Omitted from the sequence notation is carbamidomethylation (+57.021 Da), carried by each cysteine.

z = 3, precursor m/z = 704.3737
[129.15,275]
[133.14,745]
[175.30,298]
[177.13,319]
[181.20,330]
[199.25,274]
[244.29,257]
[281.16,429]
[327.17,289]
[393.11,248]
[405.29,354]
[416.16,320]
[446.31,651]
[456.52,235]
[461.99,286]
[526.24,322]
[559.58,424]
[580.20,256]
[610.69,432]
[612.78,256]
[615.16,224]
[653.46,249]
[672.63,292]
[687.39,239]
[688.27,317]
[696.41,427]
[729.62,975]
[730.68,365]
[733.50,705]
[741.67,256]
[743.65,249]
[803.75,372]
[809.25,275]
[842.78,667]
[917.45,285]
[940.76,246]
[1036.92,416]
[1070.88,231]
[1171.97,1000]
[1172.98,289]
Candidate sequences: {"AQPSNPTMLPTMIGLLAEAR": "90%"}
Mods: none | Molecular formula: C91H155N25O28S2 | Monoisotopic mass: 2110.0915 Da | Mass error: +3.7 ppm | Matched intensity: 37% | Cleavages seen: 8 of 19 | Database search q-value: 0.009
What each peak is: 175.30 [y1+]; 446.31 [y4+]; 559.58 [y5+]; 672.63 [y6+]; 729.62 [y7+]; 842.78 [y8+]; 1171.97 [y11+]; 696.41 [b7+]; 940.76 [b9+]; 730.68 [y7+ iso1]; 1172.98 [y11+ iso1]

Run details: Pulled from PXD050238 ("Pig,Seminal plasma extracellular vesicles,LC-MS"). Sample: Sus scrofa domesticus. Experimental condition: strain: Yorkshire; material: seminal plasma extracellular vesicles; extract: ultracentrifugation-isolated vesicles, urea lysis, FASP trypsin digest. Peptides were generated by digestion with trypsin. Acquired on Orbitrap Fusion with HCD. Fragment m/z values are accurate only to about 0.5.